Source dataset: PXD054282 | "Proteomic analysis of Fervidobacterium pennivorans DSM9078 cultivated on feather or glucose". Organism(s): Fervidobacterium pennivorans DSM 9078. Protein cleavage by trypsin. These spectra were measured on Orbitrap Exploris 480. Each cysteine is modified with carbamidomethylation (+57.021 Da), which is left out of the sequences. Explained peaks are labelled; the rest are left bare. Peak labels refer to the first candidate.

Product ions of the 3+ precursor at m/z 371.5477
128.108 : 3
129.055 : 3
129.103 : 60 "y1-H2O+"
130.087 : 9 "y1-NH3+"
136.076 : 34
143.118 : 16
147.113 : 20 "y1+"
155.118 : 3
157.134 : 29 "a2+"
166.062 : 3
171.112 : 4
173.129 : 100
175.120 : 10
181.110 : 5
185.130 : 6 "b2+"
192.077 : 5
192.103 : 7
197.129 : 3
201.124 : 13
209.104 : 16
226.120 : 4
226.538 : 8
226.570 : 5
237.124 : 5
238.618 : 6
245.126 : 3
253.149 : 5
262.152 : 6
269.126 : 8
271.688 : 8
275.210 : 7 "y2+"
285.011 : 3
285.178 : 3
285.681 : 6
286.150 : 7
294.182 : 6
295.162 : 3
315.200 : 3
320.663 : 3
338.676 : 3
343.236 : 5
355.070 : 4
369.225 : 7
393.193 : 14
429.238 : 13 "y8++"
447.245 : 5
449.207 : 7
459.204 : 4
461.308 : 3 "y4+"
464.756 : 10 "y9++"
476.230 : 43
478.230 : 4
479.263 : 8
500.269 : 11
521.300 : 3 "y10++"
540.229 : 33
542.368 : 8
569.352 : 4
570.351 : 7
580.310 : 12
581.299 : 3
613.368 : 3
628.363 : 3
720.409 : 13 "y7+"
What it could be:
  AIAHGMASVKK, 99%
Precursor error: +3.7 ppm
Matched intensity: 25%
Cleavages seen: 7 of 10
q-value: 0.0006
From protein: Hydrogenase, Fe-only (Ferpe_0292, H9UA90)
Position in protein: 470-480
Species: Fervidobacterium pennivorans
Stretches of unproven order: G5-A7, S8-V9